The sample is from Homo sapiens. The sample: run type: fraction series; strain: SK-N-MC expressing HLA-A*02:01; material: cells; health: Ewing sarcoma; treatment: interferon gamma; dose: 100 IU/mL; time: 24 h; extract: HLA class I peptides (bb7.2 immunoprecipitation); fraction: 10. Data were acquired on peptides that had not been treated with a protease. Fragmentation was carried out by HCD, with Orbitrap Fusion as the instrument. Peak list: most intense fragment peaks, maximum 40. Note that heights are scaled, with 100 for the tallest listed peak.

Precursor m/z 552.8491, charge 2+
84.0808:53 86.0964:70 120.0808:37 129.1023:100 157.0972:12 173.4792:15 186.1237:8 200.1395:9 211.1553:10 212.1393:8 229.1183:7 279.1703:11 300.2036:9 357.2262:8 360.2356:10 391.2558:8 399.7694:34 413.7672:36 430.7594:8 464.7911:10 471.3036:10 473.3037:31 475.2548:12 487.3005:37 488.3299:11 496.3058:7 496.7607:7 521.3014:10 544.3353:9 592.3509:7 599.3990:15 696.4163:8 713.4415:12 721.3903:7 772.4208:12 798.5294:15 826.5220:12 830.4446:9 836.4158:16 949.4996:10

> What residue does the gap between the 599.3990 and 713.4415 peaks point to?
Measured gap 114.0425 versus residue mass 114.0429: a match to asparagine (N).

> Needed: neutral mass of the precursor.
Neutral mass = 2 × (m/z − 1.00728) = 1103.684 Da.

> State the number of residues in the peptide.
The peptide has 9 residues.

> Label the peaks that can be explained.
279.1703 (y2 +FL), 471.3036 (b4), 599.3990 (b5 +K), 300.2036 (b5++), 713.4415 (b6 +N), 357.2262 (b6++), 826.5220 (b7 +I), 413.7672 (b7++), 487.3005 (b8++ +F), 696.4163 (b6-NH3), 798.5294 (a7), 544.3353 (parent-NH3++), 84.0808 (Imm-K-NH3), 86.0964 (Imm-L/I), 120.0808 (Imm-F)

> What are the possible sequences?
RVSKKNIFL
Estimated probability: 0.98

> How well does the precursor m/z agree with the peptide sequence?
From the calculated m/z, 552.8480, an error of +1.9 ppm follows.

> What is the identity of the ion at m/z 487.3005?
The peak at m/z 487.3005 comes from b8++, that is, the first 8 residues (RVSKKNIF), charge 2+.

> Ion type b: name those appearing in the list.
b4, b5, b6, b7 and b8.